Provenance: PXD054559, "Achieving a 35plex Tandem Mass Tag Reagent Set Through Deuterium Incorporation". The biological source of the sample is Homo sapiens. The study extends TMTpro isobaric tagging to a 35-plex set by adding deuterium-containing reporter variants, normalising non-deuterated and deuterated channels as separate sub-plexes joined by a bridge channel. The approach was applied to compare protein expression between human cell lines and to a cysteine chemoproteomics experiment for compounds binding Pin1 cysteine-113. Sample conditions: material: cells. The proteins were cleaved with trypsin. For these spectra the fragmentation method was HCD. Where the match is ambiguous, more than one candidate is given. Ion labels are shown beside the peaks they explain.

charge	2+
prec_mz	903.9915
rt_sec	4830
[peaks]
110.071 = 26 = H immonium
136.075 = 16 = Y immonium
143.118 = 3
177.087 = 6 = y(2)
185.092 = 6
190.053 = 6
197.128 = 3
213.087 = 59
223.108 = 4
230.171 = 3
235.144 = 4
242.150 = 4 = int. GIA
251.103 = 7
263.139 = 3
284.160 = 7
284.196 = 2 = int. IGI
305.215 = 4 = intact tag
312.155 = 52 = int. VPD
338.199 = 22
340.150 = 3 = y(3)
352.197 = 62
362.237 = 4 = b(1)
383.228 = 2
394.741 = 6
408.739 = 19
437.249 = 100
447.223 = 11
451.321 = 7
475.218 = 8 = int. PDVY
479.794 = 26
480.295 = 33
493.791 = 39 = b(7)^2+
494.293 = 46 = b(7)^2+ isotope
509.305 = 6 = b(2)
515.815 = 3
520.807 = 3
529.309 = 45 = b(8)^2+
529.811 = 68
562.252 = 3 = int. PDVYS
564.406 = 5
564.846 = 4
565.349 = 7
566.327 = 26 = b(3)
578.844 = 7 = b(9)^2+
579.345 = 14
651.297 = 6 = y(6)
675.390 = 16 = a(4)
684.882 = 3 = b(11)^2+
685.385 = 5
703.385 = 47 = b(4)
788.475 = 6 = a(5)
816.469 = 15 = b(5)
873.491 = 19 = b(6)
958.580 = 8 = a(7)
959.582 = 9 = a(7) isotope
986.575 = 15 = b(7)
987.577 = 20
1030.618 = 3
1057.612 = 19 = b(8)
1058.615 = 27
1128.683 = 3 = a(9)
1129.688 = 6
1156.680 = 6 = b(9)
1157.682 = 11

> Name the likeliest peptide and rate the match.
[TMTpro]-GFGHIGIAVPDVYSA
Confidence: confident, 99%

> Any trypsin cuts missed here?
No site was missed.

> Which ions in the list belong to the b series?
b1, b2, b3, b4, b5, b6, b7, b8, b9 and b11.

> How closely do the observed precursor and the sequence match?
The m/z calculates to 903.9891, so the error is +2.6 ppm.

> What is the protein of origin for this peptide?
Lactoylglutathione lyase (GLO1, Q04760), residues 124 to 138.